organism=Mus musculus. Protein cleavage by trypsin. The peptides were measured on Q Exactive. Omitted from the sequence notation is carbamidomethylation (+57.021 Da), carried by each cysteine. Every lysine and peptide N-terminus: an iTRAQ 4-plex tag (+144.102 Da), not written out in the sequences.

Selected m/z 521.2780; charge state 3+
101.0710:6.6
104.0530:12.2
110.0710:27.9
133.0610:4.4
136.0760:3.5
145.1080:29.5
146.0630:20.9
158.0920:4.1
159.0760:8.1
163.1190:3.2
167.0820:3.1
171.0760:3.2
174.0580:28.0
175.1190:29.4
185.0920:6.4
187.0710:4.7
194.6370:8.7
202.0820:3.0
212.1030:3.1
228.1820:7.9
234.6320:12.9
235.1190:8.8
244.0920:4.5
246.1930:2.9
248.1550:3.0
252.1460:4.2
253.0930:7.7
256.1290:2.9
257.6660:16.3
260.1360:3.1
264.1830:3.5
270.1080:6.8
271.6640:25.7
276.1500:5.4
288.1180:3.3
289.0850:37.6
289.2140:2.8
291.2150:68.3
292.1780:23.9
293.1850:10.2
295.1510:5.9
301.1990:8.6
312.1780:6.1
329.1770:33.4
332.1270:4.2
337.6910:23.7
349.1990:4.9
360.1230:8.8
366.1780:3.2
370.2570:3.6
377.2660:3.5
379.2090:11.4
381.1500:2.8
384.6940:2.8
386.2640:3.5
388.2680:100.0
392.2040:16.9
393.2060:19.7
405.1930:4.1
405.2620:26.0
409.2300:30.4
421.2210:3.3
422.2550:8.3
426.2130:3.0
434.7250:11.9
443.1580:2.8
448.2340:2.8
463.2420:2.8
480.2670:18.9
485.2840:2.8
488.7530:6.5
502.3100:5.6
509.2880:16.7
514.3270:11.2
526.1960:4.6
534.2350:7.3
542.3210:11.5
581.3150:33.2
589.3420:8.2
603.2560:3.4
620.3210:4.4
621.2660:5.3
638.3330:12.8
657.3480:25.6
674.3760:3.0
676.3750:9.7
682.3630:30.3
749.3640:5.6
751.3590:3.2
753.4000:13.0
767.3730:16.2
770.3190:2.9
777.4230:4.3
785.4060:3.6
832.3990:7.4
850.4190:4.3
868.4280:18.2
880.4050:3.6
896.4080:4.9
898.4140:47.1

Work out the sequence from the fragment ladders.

Since the precursor at m/z 521.2780 has charge 3+, its neutral mass is 1560.812 Da.

The y series is read from the C-terminus and starts from water plus a proton (19.018):
y1 291.2150: +272.1972 = K(+144.10)
y2 388.2680: +97.0530 = P
y3 502.3100: +114.0420 = N
y4 589.3420: +87.0320 = S
y5 676.3750: +87.0330 = S
y6 777.4230: +101.0480 = T
From the last y ion to the whole peptide (MH+): 784.40 = a stretch of undetermined residues

b series, read from the N-terminus, beginning at a proton (1.007):
b1 292.1780: +291.1707 = F with the terminal +144.10
b2 405.2620: +113.0840 = L/I
b3 542.3210: +137.0590 = H
b4 657.3480: +115.0270 = D
b5 785.4060: +128.0580 = Q

The peptide that matches is FIHDQTSSNPK, with a calculated mass of 1560.814 Da. The masses do not tell L from I, so that choice is not read from the ladders.

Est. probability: 99%
Labelled peaks: 101.0710 = immonium Q; 110.0710 = immonium H; 145.1080 = cleaved tag; 194.6370 = y2(2+); 264.1830 = a1; 271.6640 = b3(2+); 291.2150 = y1; 292.1780 = b1; 329.1770 = b4(2+); 366.1780 = int. IHD; 370.2570 = y2-H2O; 377.2660 = a2; 381.1500 = int. HDQ; 384.6940 = b5-NH3(2+); 388.2680 = y2; 393.2060 = b5(2+); 405.2620 = b2; 434.7250 = b6-H2O(2+); 485.2840 = y3-NH3; 502.3100 = y3; 514.3270 = a3; 542.3210 = b3; 589.3420 = y4; 657.3480 = b4; 676.3750 = y5; 777.4230 = y6; 785.4060 = b5